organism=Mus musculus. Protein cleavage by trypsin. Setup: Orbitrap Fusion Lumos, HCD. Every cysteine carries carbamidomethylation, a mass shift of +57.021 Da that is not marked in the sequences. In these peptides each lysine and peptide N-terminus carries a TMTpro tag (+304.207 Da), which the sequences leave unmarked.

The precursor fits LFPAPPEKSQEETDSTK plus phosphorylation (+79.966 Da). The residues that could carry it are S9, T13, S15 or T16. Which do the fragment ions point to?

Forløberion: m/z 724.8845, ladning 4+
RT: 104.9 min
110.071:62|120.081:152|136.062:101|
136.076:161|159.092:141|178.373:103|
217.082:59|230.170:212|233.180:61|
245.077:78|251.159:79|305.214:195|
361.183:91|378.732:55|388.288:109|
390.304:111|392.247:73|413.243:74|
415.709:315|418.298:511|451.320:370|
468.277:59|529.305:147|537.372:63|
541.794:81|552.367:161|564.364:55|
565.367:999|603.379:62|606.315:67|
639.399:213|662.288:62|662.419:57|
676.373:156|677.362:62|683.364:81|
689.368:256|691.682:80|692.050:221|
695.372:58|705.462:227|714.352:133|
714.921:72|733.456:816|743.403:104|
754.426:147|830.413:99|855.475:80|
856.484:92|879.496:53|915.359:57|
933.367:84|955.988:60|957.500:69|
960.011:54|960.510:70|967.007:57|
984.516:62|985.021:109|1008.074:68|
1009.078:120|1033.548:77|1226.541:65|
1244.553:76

Localized to S9: LFPAPPEKS(+79.97)QEETDSTK. Modification at S9 explains y5 at 855.475 and y6 at 984.516; modification at T13 does not. A modification at S9 accounts for y3 at 639.399, y4 at 754.426 and y5 at 855.475, whereas one at S15 does not. With the modification on S9 there is a fit to y2 at 552.367, y3 at 639.399 and y4 at 754.426; with it on T16 there is not.

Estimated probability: 0.98
Fragment annotation:
F immonium	120.08
internal TD	217.08
cleaved tag	305.21
a1	390.30
b1	418.30
y1	451.32
a2	537.37
y2	552.37
b2	565.37
y3	639.40
b3	662.42
a4	705.46
b4	733.46
y4	754.43
y5	855.48
y6	984.52
y12-H3PO4²⁺	985.02
y13-H3PO4²⁺	1033.55